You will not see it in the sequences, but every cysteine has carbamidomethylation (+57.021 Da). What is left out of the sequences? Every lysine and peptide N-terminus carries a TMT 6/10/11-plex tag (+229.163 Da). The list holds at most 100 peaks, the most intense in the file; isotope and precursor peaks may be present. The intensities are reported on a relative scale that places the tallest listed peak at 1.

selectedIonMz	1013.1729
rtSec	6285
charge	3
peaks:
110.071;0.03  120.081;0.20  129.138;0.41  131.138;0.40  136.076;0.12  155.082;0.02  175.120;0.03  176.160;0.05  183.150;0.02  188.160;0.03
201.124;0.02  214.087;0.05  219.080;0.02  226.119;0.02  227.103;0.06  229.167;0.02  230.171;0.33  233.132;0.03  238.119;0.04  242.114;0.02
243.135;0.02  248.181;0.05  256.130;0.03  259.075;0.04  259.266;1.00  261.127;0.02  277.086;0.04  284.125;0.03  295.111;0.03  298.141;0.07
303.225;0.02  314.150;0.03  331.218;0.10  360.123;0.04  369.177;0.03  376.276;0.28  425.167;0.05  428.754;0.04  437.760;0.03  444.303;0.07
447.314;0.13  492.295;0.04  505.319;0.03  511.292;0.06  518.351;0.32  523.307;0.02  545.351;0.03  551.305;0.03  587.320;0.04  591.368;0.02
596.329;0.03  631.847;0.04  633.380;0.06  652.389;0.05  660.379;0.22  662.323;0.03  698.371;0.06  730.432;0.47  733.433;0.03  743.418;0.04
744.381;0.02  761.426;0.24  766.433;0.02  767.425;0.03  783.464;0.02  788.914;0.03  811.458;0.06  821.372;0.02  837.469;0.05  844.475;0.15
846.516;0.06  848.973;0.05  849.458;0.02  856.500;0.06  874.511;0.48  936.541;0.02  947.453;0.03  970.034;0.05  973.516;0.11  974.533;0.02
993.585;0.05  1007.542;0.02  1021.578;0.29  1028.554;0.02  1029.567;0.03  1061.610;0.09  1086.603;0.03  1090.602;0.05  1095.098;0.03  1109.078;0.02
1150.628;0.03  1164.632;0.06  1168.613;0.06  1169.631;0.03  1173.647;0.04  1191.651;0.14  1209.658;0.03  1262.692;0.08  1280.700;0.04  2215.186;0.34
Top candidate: TITDTLFSTAM[Oxidation]ETFM[Oxidation]LENPDAAK, probability 0.99
PTMs: oxidation on M11 and oxidation on M15; Chemical formula: C127[13C]8H215N27[15N]2O45S2; Mass error: -3.6 ppm; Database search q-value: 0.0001; Protein match: DNA gyrase subunit B (gyrB, P05652); Residues: 351-373; Species: Bacillus subtilis; Order taken from the database: S8-T9, M11-M15
Interpreted peaks:
y1	376.276
y2	447.314
y3	518.351
y4	633.380
y5	730.432
y6	844.475
y7	973.516
y8	1086.603
b1	331.218
b2	444.303
b3	545.351
b4	660.379
b5	761.426
b6	874.511
b7	1021.578
b9	1209.658
b10	1280.700
b5-18	743.418
b6-18	856.500
b8-18	1090.602
b9-18	1191.651
b10-18	1262.692
a1	303.225
a5	733.433
a6	846.516
a7	993.585
AM[Oxidation] internal	219.080
M[Oxidation]L-28 internal	233.132
LE internal	243.135
M[Oxidation]E-18 internal	259.075
M[Oxidation]L internal	261.127
M[Oxidation]E internal	277.086
PDA internal	284.125
FM[Oxidation] internal	295.111
immonium F	120.081
whole tag	230.171
reporter ion	129.138
reporter ion	131.138
Probable co-eluting peptide: TGYFLLEDGNKIEFELYPEAAPGTVANFEK, charge 4, m/z 1013.29; its peaks: y2 505.319, b3 551.305, y3 652.389, b4 698.371, y4 766.433, b5 811.458, y5 837.469, y6 936.541, b8 1168.613, b15 2215.186

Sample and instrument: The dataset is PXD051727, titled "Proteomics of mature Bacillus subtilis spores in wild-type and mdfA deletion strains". The sample derives from Bacillus subtilis PY79. Sample details: strain: PY79; material: mature spores; extract: high pH reversed-phase peptide fraction; fraction: 4. Protein digestion was performed with trypsin. Recorded on Orbitrap Fusion.